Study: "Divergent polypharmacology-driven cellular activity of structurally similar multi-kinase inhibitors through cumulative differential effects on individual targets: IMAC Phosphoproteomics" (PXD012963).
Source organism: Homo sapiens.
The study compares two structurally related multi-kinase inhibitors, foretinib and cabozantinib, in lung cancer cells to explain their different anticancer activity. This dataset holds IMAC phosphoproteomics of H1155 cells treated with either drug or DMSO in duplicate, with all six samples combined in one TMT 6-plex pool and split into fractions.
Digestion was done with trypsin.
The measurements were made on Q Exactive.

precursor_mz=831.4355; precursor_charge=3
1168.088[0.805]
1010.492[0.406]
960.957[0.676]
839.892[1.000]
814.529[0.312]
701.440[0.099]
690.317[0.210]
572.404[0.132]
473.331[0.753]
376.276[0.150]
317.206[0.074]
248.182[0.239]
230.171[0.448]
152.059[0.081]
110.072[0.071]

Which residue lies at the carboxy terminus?
Lysine, symbol K.

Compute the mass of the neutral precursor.
2491.285 Da. Working: subtract the proton mass 1.00728 from the m/z, then multiply by 3.

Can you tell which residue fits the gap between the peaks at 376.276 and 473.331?
Subtraction gives 97.055, which matches the residue mass of proline (P) (97.053).

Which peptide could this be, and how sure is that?
[+229.1629]-SEEDEEK[+229.1629]EEDIEVPK[+229.1629], probability 99%

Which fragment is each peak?
intact tag 230.171
b1 317.206
y1 376.276
y2 473.331
y3 572.404
b4 690.317
y4 701.440
y5 814.529
b10++ 839.892
b12++ 960.957
b13++ 1010.492